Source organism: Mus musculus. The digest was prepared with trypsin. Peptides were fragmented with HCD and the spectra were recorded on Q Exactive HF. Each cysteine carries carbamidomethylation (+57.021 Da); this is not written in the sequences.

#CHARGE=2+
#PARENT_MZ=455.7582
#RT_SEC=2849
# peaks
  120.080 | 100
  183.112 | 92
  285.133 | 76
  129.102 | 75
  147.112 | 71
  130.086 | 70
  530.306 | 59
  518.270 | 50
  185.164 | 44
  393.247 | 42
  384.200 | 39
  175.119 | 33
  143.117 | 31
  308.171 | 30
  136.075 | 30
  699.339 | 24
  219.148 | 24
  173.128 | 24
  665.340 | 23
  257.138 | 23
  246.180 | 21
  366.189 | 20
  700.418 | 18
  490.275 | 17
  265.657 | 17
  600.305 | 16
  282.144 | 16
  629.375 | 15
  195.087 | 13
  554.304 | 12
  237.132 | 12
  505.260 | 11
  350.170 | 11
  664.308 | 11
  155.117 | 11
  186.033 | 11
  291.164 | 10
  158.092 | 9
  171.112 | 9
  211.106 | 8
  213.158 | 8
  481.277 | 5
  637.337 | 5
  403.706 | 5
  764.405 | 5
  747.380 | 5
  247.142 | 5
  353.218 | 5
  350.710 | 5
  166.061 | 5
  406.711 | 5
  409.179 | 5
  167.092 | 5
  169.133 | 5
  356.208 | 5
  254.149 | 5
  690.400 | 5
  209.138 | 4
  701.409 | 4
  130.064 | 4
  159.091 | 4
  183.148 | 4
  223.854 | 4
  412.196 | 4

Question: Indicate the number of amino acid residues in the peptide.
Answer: A total of 8 residues.

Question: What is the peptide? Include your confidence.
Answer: [Gln->pyro-Glu]-QVAVHFVK
Confidence: 0.99
Other candidates: none

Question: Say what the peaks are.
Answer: 120.08 immonium F | 129.10 y1-H2O | 130.09 y1-NH3 | 143.12 internal-VA-CO | 147.11 y1 | 171.11 internal-VA | 183.11 a2 | 209.14 internal-VH-CO | 211.11 b2 | 219.15 internal-FV-CO | 237.13 internal-VH | 246.18 y2 | 247.14 internal-FV | 254.15 a3 | 257.14 internal-HF-CO | 265.66 y4++ | 282.14 b3 | 285.13 internal-HF | 308.17 internal-AVH | 350.71 y6++ | 384.20 internal-VHF | 393.25 y3 | 490.28 a5 | 518.27 b5 | 530.31 y4 | 629.38 y5 | 665.34 b6 | 700.42 y6 | 747.38 b7-NH3 | 764.41 b7

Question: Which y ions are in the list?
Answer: y1, y2, y3, y4, y5 and y6.

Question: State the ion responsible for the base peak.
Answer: m/z 120.080 is due to immonium F, that is, the immonium ion of phenylalanine.